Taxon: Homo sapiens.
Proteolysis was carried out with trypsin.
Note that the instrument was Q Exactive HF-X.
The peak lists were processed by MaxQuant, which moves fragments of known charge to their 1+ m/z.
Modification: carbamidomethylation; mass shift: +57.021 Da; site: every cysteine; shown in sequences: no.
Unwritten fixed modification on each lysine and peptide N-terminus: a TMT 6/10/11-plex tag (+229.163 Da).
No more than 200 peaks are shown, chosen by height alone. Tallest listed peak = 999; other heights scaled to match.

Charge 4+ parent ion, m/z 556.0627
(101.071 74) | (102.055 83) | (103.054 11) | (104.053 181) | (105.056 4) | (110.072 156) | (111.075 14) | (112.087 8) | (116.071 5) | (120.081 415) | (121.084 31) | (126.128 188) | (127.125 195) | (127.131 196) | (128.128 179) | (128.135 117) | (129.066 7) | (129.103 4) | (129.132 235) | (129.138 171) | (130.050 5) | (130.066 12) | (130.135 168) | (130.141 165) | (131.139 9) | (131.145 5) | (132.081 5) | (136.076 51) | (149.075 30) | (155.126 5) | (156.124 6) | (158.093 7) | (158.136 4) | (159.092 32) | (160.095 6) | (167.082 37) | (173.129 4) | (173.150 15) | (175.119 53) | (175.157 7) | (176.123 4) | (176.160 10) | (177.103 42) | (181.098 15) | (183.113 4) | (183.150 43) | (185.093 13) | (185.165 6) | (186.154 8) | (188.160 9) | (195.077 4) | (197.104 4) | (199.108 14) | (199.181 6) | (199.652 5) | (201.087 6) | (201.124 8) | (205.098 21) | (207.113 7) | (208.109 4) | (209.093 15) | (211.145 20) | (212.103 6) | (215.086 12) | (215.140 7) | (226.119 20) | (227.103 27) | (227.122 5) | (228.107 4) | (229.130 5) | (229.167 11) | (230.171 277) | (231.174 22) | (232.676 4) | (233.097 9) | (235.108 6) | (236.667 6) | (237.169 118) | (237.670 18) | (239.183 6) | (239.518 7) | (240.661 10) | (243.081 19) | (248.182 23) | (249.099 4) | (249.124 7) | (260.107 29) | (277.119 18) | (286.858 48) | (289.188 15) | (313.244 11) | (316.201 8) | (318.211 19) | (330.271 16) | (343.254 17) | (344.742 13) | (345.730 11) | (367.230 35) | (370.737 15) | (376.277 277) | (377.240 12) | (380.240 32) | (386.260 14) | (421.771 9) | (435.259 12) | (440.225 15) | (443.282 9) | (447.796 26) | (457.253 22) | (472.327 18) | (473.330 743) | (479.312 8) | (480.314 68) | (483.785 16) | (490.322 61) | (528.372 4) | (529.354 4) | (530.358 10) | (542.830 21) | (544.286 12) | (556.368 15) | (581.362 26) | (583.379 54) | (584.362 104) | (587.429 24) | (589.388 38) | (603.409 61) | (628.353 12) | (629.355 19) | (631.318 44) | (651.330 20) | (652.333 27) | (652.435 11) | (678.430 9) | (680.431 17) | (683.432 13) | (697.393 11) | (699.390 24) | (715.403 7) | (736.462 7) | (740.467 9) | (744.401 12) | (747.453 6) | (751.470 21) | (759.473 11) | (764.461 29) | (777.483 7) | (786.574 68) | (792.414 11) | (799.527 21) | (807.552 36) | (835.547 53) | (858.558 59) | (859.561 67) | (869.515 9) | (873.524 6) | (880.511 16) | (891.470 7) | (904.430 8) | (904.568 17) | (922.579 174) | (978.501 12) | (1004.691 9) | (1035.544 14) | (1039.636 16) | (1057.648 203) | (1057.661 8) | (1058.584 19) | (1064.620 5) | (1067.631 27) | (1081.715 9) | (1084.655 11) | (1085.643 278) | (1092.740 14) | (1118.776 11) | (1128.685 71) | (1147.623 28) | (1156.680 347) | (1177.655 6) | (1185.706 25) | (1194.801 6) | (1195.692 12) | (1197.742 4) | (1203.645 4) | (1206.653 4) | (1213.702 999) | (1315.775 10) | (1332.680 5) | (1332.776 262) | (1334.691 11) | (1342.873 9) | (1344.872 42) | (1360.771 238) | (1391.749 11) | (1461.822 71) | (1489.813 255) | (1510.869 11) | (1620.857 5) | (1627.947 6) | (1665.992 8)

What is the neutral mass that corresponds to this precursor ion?
In daltons, 2220.222, from (m/z − 1.00728) × 4.

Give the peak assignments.
101.07 imm. Q, 102.06 imm. E, 104.05 imm. M, 105.06 imm. M 13C, 120.08 imm. F, 121.08 imm. F 13C, 126.13 reporter ion, 127.13 reporter ion, 127.13 reporter ion, 128.13 reporter ion, 128.14 reporter ion, 129.07 int AG, 129.13 reporter ion, 129.14 reporter ion, 130.14 reporter ion, 130.14 reporter ion, 131.14 reporter ion, 131.15 reporter ion, 136.08 imm. Y, 177.10 int GF-CO, 205.10 int GF, 207.11 int FS-CO, 226.12 int QP, 227.12 int QP 13C, 230.17 cleaved tag, 231.17 cleaved tag 13C, 235.11 int FS, 237.17 y2 2+, 237.67 y2 2+ 13C, 249.12 int TF, 260.11 int MQ, 277.12 int FE, 344.74 b2 2+, 376.28 y1, 473.33 y2, 583.38 y3-H2O, 584.36 y3-NH3, 587.43 b1, 715.40 y4-NH3, 807.55 a3, 835.55 b3, 904.57 b4-H2O, 922.58 b4, 1057.65 a5, 1067.63 b5-H2O, 1085.64 b5, 1128.69 a6, 1156.68 b6, 1185.71 a7, 1195.69 b7-H2O, 1213.70 b7, 1332.78 a8, 1360.77 b8, 1461.82 a9, 1489.81 b9, 1620.86 b10

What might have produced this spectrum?
KTFSYAGFEMQPK 99%